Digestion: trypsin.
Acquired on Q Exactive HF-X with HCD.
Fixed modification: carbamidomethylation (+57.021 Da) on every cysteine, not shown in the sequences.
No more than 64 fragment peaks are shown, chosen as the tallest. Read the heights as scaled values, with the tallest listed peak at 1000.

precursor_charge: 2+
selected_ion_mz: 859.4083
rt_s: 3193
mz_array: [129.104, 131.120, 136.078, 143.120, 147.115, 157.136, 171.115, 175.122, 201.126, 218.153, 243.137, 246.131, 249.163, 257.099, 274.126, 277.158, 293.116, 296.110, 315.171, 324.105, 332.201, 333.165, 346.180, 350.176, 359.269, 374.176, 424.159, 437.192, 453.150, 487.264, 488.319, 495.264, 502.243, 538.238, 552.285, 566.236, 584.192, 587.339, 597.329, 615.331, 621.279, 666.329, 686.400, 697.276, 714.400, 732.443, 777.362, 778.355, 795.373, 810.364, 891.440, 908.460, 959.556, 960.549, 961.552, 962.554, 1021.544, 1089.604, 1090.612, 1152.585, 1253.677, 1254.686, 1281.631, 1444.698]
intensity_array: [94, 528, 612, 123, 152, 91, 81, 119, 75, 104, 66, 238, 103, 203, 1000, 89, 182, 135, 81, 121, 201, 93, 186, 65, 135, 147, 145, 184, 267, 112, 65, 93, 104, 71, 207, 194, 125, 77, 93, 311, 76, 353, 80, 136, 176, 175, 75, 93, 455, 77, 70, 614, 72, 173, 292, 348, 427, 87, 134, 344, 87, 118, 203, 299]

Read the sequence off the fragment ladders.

Precursor m/z 859.4083 at 2+ works out to 1716.802 Da neutral mass.

Beginning at water plus a proton (19.018), read the y ions from the C-terminus:
y1 147.115: +128.097 = K
y2 218.153: +71.038 = A
y3 332.201: +114.048 = N
y4 495.264: +163.063 = Y
y5 552.285: +57.021 = G
y6 666.329: +114.044 = N
y7 795.373: +129.044 = E
y8 908.460: +113.087 = L/I
y9 1021.544: +113.084 = L/I
y10 1152.585: +131.041 = M
y11 1281.631: +129.046 = E
y12 1444.698: +163.067 = Y
Taking the last y ion from MH+ leaves 273.11 = a gap that could be C(+57.02) + L/I, or S + W

b ladder, starting at 1.007 for a proton, read from the N-terminus:
b2 274.126: +273.119 = a gap that could be C(+57.02) + L/I, or S + W
b3 437.192: +163.066 = Y
b4 566.236: +129.044 = E
b5 697.276: +131.040 = M
b6 810.364: +113.088 = L/I

From these steps alone: {273.119}YEMLLENGYNAK. L stands for leucine or isoleucine, which have the same mass.

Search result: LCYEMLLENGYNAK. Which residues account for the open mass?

LC[Carbamidomethyl] accounts for the 273.119 gap (calc. 273.115).
Its calculated mass is 1716.785 Da, and the precursor gives 1716.802.

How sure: 99%
Marked peaks: 274.126 [b2], 908.460 [y8], 136.078 [Imm-Y], 795.373 [y7], 1021.544 [y9], 666.329 [y6], 1152.585 [y10], 1444.698 [y12], 453.150 [int CYE], 246.131 [a2], 552.285 [y5], 1281.631 [y11], 332.201 [y3], 566.236 [b4], 437.192 [b3], 293.116 [int YE], 147.115 [y1], 424.159 [int YEM], 697.276 [b5], 296.110 [int CY-CO], 584.192 [int CYEM], 324.105 [int CY], 487.264 [int EMLL], 218.153 [y2], 129.104 [y1-H2O], 495.264 [y4], 315.171 [y3-NH3], 810.364 [b6], 777.362 [y7-H2O], 201.126 [y2-NH3], 538.238 [a4], 891.440 [y8-NH3], 243.137 [int LE]